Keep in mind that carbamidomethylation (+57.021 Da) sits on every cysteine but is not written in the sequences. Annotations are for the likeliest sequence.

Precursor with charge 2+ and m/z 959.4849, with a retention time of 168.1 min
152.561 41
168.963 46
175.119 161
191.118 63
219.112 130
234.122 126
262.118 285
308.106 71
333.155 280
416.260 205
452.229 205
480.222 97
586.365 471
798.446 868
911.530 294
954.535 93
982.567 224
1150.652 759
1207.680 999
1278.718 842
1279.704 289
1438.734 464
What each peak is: 175.119 = y1+; 416.260 = y3+; 586.365 = y5+; 798.446 = y7+; 911.530 = y8+; 982.567 = y9+; 1150.652 = y11+; 1207.680 = y12+; 1278.718 = y13+; 1438.734 = y14+; 219.112 = b2+; 333.155 = b3+; 480.222 = b4+; 191.118 = a2+; 452.229 = a4+; 234.122 = int(FN-CO); 262.118 = int(FN); 308.106 = int(FC)
Likeliest peptide: AFNFCAGPAALPDAVLQR, almost certain
Modified residues: only the fixed ones
Chemical formula: C86H132N24O24S
Monoisotopic mass: 1916.9567 Da
Precursor error: -0.8 ppm
Cleavages seen: 12 of 17
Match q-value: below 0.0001
From protein: Phosphoserine aminotransferase (serC, Q9HZ66)
Position in protein: 5-22
Order not fixed by the main ion series: A1-F2, P8-A9, P12-D13, A14-V15, L16-Q17

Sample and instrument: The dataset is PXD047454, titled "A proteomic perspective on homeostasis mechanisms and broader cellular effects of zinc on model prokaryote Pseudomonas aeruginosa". Source organism: Pseudomonas aeruginosa PAO1. Recorded for this sample: material: cells; medium: M9 minimal medium; time: 16 h (mid-log phase). Digestion: trypsin. Data acquired on Q Exactive.